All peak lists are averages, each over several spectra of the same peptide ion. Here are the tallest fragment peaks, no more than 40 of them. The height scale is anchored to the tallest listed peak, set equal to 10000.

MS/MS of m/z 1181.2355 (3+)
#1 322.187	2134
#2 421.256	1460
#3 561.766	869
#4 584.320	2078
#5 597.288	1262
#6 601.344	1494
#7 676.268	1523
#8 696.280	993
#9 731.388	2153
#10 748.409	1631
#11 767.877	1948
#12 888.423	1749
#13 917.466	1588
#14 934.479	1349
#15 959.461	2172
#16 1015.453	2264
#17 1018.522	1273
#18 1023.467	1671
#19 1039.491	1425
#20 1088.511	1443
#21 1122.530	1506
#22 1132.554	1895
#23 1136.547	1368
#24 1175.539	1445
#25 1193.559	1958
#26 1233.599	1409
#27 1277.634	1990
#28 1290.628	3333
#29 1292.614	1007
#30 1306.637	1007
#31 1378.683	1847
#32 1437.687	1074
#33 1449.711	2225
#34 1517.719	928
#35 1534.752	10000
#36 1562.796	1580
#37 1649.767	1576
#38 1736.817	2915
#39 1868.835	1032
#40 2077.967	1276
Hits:
1. VGM[Oxidation]TQQQVAYALGTPLMSDPFGTNTWFYVFR | 99%
Modified residues: oxidation on M3
Elemental formula: C163H237N39O46S2
Cleavages seen: 19 of 30
Order not shown by the fragments: V1-V8, G13-T14, P15-M17, F30-R31
Assignments:
y12 1534.752
y10 1290.628
y14 1736.817
b9 959.461
y5 731.388
y2 322.187
y4 584.320
b11 1193.559
y12++ 767.877
y8 1132.554
b8 888.423
y6 917.466
y13 1649.767
b10 1122.530
y3 421.256
parent-NH3+++ 1175.539
y17++ 1039.491
y9 1233.599
y17 2077.967
y7 1018.522
y11 1437.687
b12 1306.637
y12-NH3 1517.719

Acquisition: The sample analysed here came from Escherichia coli. The spectra were recorded with HCD fragmentation.